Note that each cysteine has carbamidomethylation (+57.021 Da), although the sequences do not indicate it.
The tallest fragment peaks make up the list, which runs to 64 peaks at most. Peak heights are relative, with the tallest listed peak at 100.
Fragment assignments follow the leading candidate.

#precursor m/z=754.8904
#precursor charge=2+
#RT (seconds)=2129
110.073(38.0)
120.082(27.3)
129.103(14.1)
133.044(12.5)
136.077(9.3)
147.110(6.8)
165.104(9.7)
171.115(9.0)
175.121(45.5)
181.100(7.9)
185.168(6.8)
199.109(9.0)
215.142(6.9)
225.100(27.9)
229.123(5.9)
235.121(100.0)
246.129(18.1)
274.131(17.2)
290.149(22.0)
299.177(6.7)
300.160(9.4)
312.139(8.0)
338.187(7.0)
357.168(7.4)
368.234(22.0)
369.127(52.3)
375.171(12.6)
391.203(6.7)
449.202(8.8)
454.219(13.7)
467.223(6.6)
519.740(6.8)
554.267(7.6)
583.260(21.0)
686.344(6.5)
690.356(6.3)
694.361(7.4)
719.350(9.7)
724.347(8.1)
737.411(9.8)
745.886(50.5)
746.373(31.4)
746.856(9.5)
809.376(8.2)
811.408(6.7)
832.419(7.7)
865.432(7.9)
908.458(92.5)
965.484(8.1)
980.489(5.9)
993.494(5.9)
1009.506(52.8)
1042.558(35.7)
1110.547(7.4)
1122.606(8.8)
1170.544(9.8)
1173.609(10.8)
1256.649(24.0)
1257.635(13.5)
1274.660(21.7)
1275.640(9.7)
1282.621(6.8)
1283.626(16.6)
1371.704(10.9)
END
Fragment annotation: 175.121 y1 +R | 290.149 y2 +D | 719.350 y7 | 832.419 y8 +I | 1042.558 y10 +PL | 1173.609 y11 +M | 1274.660 y12 +T | 1371.704 y13 +P | 686.344 y13++ | 235.121 b2 +HP | 1256.649 y12-H2O | 1257.635 y12-NH3 | 449.202 b4-H2O | 745.886 p-H2O++ | 746.373 p-NH3++ | 110.073 immonium H
Top candidate: HPTMPLIVSGADDR
Estimated probability: 99%
Not ruled out: none
Modified residues: none
Precursor mass error: +13.9 ppm
Share of listed intensity explained: 40%
Bond coverage: 8 of 13
Source protein: Coatomer subunit alpha (COPA, P53621)
Residues: 214-227
Observed mass: 1507.766 Da
Stretches of unproven order: P5-L6, V8-D12

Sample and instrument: This sample is of Homo sapiens origin. Recorded for this sample: strain: HK-2; material: cells. Proteins were cut into peptides with trypsin. MS/MS on Q Exactive, fragmentation by HCD.